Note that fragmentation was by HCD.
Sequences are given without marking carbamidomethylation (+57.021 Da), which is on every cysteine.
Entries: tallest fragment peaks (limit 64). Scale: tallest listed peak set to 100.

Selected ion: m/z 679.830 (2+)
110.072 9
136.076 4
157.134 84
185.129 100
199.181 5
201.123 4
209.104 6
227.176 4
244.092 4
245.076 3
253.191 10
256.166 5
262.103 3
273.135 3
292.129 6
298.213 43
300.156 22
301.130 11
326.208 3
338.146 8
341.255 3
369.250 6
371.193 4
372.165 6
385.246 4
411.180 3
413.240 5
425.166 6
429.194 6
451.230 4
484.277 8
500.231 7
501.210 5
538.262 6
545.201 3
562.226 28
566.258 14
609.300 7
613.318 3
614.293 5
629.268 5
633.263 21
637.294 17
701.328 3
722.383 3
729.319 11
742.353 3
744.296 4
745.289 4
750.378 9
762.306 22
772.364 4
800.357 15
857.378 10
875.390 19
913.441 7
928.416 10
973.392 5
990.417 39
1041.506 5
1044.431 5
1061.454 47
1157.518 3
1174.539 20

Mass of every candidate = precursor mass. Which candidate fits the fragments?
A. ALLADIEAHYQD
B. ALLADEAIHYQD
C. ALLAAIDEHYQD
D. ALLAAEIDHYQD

The peptide is ALLADIEAHYQD (A). Matches among the b and y ions: 14 for A, 12 for B, 10 for C and 10 for D.

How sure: 0.99
Fragment ions: 110.072 immonium H; 136.076 immonium Y; 157.134 a2; 185.129 b2; 199.181 internal LL-CO; 209.104 internal AH; 227.176 internal LL; 244.092 y2-H2O; 245.076 y2-NH3; 262.103 y2; 273.135 internal HY-CO; 292.129 internal YQ; 298.213 b3; 300.156 internal LAD; 301.130 internal HY; 338.146 internal EAH; 341.255 a4; 369.250 b4; 372.165 internal AHY; 413.240 internal LLAD; 425.166 y3; 429.194 y7-H2O²⁺; 451.230 internal IEAH; 484.277 b5; 501.210 internal EAHY; 545.201 y4-NH3; 562.226 y4; 613.318 b11²⁺; 633.263 y5; 744.296 y6-H2O; 762.306 y6; 857.378 y7-H2O; 875.390 y7; 973.392 y8-NH3; 990.417 y8; 1044.431 y9-NH3; 1061.454 y9; 1157.518 y10-NH3; 1174.539 y10